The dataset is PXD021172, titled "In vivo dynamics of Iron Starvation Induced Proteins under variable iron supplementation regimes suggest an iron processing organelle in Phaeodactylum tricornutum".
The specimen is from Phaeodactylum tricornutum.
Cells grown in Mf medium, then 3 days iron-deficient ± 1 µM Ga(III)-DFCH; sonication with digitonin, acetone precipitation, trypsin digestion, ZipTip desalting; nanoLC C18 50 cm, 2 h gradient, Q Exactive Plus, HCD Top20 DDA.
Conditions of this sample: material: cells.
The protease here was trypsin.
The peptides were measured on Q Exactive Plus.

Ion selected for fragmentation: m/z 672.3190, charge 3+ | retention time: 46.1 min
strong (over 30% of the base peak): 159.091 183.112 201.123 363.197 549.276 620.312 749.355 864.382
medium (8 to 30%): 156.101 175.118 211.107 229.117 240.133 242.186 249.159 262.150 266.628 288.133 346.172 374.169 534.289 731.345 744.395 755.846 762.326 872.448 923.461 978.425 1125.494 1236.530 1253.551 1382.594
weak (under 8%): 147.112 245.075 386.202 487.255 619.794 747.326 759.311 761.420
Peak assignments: W immonium = 159.091, y1 = 175.118, a2 = 201.123, b2-H2O = 211.107, b2 = 229.117, internal LK = 242.186, internal DE = 245.075, y2 = 262.150, y4-NH3++ = 266.628, internal WT = 288.133, y3-NH3 = 346.172, y3 = 363.197, b3-H2O = 374.169, internal KEQ = 386.202, b4-H2O = 487.255, internal YLKE = 534.289, y4 = 549.276, y5 = 620.312, y6-H2O = 731.345, b6-H2O = 744.395, y6 = 749.355, y12++ = 755.846, y7 = 864.382, b7-H2O = 872.448, y8 = 978.425, y9 = 1125.494, y10-NH3 = 1236.530, y10 = 1253.551, y11 = 1382.594
Proposed peptide: EVYLKEQFNDEAWTSR [confident]
Calculated monoisotopic mass: 2013.9432 Da
Share of listed intensity explained: 84%
From protein: Calreticulin (PHATRDRAFT_41172, B7GDH4)
Position in protein: 20-35
Neutral mass: 2013.935 Da
Cleavage: one end was not made by the enzyme